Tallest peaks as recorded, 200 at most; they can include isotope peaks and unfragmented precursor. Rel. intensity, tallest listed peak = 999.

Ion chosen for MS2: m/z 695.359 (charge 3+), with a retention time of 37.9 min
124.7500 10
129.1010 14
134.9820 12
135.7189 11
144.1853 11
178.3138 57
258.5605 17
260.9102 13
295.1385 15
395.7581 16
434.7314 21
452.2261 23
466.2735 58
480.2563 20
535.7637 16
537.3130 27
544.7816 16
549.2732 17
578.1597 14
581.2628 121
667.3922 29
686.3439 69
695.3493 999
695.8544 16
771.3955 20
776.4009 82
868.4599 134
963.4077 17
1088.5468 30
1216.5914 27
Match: AATAHPVQPSQQPSFAPPPR
Match confidence: 0.90
Formula: C93H142N28O27
Theoretical neutral mass: 2083.0599 Da
Matched intensity: 24%
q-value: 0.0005
Protein match: BY PROTMAP: gi|472587140|gb|EMS24639.1| clock controlled protein [Rhodosporidium toruloides NP11] gi|647394674|emb|CDR35907.1| RHTO0S01e09890g1_1 [Rhodosporidium toruloides] (FGENESH: predicted gene_2.449, A0A0K3C6W6)
Position in protein: 2-21
Interpreted peaks:
434.7314 → y8++
452.2261 → b5
466.2735 → y4
535.7637 → b11-H2O++
537.3130 → y5
544.7816 → b11++
549.2732 → b6
771.3955 → y7
776.4009 → b8
868.4599 → y8
1088.5468 → b11
1216.5914 → b12

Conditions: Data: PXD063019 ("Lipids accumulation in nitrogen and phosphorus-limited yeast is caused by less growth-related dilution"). The study's record names Yarrowia lipolytica and Rhodotorula toruloides. Sample details: strain: IFO0880; material: cells; method: label-free data-dependent acquisition, Orbitrap Fusion Lumos. The enzyme used for digestion was trypsin. Precursor fragmentation: HCD.